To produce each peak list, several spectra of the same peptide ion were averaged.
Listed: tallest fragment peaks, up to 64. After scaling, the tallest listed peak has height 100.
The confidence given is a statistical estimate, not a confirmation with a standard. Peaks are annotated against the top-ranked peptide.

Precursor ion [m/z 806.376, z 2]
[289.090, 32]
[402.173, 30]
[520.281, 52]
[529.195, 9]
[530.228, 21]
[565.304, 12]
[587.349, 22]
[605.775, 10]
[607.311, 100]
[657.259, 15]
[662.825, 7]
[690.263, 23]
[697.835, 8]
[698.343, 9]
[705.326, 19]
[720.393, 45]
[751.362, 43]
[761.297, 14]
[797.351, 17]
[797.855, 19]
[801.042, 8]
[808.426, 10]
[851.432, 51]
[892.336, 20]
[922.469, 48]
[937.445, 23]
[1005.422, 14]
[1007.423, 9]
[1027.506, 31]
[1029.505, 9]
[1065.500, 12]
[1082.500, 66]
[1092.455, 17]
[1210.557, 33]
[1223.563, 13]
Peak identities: {"607.311": "y5", "1082.500": "y9", "520.281": "y4", "851.432": "y7", "922.469": "y8", "720.393": "y6", "1210.557": "y10", "289.090": "b3", "402.173": "b4", "690.263": "b6", "530.228": "b5", "892.336": "b8", "797.855": "precursor-NH3^2", "797.351": "precursor-H2O^2", "1092.455": "b10", "761.297": "b7", "1005.422": "b9", "605.775": "y10^2", "698.343": "y12^2 13C", "697.835": "y12^2"}
Best candidate: GC(cam)ALQC(cam)AMLSPTFR
ID confidence: 99%
Mods: carbamidomethylation on C2 and carbamidomethylation on C6; Calculated mass: 1610.7367 Da; Matched intensity: 72%

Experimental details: Organism(s): Zea mays. Fragmentation used: CID.